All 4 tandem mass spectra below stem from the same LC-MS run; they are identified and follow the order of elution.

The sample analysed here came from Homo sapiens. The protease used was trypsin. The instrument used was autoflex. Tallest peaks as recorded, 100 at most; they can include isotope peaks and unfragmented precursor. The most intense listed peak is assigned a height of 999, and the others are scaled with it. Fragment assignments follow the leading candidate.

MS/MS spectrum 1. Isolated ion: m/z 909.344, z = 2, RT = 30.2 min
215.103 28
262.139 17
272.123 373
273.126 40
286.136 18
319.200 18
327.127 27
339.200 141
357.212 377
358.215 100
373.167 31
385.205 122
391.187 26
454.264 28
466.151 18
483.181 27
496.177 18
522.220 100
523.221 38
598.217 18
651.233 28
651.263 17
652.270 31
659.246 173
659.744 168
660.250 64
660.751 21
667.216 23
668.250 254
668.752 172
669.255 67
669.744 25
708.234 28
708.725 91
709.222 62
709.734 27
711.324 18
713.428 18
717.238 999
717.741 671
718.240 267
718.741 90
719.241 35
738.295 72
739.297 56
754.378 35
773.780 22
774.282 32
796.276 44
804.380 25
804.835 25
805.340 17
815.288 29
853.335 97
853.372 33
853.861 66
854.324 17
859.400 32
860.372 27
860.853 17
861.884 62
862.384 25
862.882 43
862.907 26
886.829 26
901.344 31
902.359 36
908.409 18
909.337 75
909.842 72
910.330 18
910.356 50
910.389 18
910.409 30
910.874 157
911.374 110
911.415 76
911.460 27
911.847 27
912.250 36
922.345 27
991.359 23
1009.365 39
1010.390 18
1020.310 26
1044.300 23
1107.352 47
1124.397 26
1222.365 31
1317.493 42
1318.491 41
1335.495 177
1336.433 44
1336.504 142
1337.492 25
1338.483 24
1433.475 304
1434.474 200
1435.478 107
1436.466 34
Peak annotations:
m/z 262.14: y(2)
m/z 391.19: y(3)
m/z 522.22: y(4)
m/z 651.26: y(5)
m/z 738.30: y(6)
m/z 1020.31: y(8)
m/z 1107.35: y(9)
m/z 1222.37: y(10)
m/z 1336.43: y(11)
m/z 1433.48: y(12)
m/z 717.24: y(12)²⁺
m/z 773.78: y(13)²⁺
m/z 215.10: b(2)
m/z 272.12: b(3)
m/z 385.21: b(4)
m/z 711.32: b(7)
m/z 373.17: y(3)-H2O
m/z 922.35: y(8)-H3PO4
m/z 1009.37: y(9)-H3PO4
m/z 1124.40: y(10)-H3PO4
m/z 1335.50: y(12)-H3PO4
m/z 668.25: y(12)-H3PO4²⁺
m/z 708.23: y(12)-H2O²⁺
m/z 708.73: y(12)-NH3²⁺
m/z 357.21: a(4)
m/z 909.34: p²⁺
m/z 327.13: PND internal
m/z 273.13: b(3) isotope
m/z 358.22: a(4) isotope
m/z 523.22: y(4) isotope
m/z 668.75: y(12)-H3PO4²⁺ isotope
m/z 669.26: y(12)-H3PO4²⁺ 2nd isotope
m/z 709.22: y(12)-NH3²⁺ isotope
m/z 717.74: y(12)²⁺ isotope
m/z 718.24: y(12)²⁺ 2nd isotope
m/z 718.74: y(12)²⁺ 3rd isotope
m/z 739.30: y(6) isotope
m/z 774.28: y(13)²⁺ isotope
m/z 909.84: p²⁺ isotope
m/z 1336.50: y(12)-H3PO4 isotope
m/z 1434.47: y(12) isotope
m/z 1435.48: y(12) 2nd isotope
Proposed peptides:
#1 VDGIPNDSS[Phospho]DSEMEDK [85%]
#2 VDGIPNDS[Phospho]SDSEMEDK [15%]
Localization is not certain.

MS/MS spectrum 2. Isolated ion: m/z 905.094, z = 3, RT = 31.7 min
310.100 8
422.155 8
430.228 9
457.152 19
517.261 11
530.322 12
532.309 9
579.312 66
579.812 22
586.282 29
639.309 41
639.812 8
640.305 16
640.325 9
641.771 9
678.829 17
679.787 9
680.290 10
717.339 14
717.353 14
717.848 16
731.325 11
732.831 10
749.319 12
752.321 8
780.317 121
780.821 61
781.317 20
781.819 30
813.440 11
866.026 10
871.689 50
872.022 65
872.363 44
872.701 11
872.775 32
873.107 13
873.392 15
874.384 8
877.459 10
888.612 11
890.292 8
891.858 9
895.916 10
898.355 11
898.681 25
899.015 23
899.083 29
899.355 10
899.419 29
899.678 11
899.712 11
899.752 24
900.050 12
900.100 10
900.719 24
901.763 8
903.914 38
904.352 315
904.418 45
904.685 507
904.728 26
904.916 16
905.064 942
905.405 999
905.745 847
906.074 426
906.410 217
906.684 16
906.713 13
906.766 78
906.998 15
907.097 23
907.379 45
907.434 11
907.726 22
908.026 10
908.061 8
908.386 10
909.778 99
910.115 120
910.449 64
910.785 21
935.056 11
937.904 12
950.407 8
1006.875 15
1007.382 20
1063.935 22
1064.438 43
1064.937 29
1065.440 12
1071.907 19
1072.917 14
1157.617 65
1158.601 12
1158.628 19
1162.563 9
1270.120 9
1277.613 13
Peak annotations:
m/z 430.23: y(4)
m/z 517.26: y(5)
m/z 678.83: b(14)²⁺
m/z 937.90: b(18)²⁺
m/z 899.08: p-H2O³⁺
m/z 899.42: p-H2O³⁺ isotope
m/z 899.75: p-H2O³⁺ 2nd isotope
Proposed peptides:
#1 EKGPTTGEGALDLSDVHS[Phospho]PPKSPEGK [85%]
#2 something else [15%]

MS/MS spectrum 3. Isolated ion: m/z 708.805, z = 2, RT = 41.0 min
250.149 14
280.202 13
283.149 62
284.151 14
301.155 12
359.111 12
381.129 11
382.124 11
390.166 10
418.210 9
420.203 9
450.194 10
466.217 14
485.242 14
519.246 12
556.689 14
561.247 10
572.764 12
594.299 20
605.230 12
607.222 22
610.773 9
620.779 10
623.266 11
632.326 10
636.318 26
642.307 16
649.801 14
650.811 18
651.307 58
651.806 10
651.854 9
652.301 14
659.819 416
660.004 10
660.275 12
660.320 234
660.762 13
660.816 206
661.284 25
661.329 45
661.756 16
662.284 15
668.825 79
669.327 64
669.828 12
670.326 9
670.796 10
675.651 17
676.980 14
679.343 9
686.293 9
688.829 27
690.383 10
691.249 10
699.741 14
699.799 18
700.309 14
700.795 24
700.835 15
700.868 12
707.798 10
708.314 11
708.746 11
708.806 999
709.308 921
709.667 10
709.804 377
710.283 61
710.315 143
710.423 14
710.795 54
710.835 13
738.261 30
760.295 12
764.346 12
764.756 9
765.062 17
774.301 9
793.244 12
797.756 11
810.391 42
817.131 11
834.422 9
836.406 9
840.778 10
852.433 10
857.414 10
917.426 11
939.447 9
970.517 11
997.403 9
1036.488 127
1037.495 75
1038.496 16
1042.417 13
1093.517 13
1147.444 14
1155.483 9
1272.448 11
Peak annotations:
m/z 810.39: y(6)
m/z 939.45: y(7)
m/z 1036.49: y(8)
m/z 381.13: b(3)
m/z 607.22: b(5)
m/z 738.26: b(6)
m/z 418.21: y(3)-NH3
m/z 283.15: b(3)-H3PO4
m/z 572.76: b(10)-H3PO4²⁺
m/z 659.82: p-H3PO4²⁺
m/z 699.80: p-H2O²⁺
m/z 708.81: p²⁺
m/z 284.15: b(3)-H3PO4 isotope
m/z 660.32: p-H3PO4²⁺ isotope
m/z 660.82: p-H3PO4²⁺ 2nd isotope
m/z 709.31: p²⁺ isotope
m/z 709.80: p²⁺ 2nd isotope
m/z 1037.50: y(8) isotope
m/z 1038.50: y(8) 2nd isotope
Proposed peptides:
#1 RGS[Phospho]PEMPFYPR [99%]

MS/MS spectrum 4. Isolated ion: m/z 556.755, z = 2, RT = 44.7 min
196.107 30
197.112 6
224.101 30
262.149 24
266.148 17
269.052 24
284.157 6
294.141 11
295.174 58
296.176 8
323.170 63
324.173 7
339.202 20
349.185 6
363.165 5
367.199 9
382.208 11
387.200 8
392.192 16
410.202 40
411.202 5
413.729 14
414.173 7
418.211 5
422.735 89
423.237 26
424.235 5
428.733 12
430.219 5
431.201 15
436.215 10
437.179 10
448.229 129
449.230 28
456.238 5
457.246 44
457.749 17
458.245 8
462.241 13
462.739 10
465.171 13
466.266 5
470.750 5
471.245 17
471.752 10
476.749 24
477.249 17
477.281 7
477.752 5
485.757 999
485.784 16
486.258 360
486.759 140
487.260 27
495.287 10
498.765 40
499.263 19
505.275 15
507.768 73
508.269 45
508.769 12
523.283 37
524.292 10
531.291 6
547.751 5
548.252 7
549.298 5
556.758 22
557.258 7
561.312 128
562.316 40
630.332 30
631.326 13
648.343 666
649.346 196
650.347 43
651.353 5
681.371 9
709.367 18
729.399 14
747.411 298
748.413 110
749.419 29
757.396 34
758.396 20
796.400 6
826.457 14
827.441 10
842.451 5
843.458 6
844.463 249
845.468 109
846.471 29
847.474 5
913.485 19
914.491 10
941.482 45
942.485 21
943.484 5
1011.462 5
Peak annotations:
m/z 262.15: y(2)
m/z 448.23: y(3)
m/z 561.31: y(4)
m/z 648.34: y(5)
m/z 747.41: y(6)
m/z 844.46: y(7)
m/z 422.74: y(7)²⁺
m/z 1011.46: y(8)
m/z 269.05: b(2)
m/z 465.17: b(4)
m/z 430.22: y(3)-H2O
m/z 431.20: y(3)-NH3
m/z 630.33: y(5)-H2O
m/z 729.40: y(6)-H2O
m/z 826.46: y(7)-H2O
m/z 827.44: y(7)-NH3
m/z 413.73: y(7)-H2O²⁺
m/z 913.49: y(8)-H3PO4
m/z 457.25: y(8)-H3PO4²⁺
m/z 367.20: b(4)-H3PO4
m/z 437.18: a(4)
m/z 507.77: p-H3PO4²⁺
m/z 547.75: p-H2O²⁺
m/z 556.76: p²⁺
m/z 266.15: PVS-H2O internal
m/z 284.16: PVS internal
m/z 387.20: SLW internal
m/z 423.24: y(7)²⁺ isotope
m/z 449.23: y(3) isotope
m/z 457.75: y(8)-H3PO4²⁺ isotope
m/z 508.27: p-H3PO4²⁺ isotope
m/z 508.77: p-H3PO4²⁺ 2nd isotope
m/z 557.26: p²⁺ isotope
m/z 562.32: y(4) isotope
m/z 649.35: y(5) isotope
m/z 650.35: y(5) 2nd isotope
m/z 651.35: y(5) 3rd isotope
m/z 748.41: y(6) isotope
m/z 749.42: y(6) 2nd isotope
m/z 845.47: y(7) isotope
m/z 846.47: y(7) 2nd isotope
m/z 847.47: y(7) 3rd isotope
m/z 914.49: y(8)-H3PO4 isotope
Proposed peptides:
#1 TS[Phospho]PVSLWSR [98%]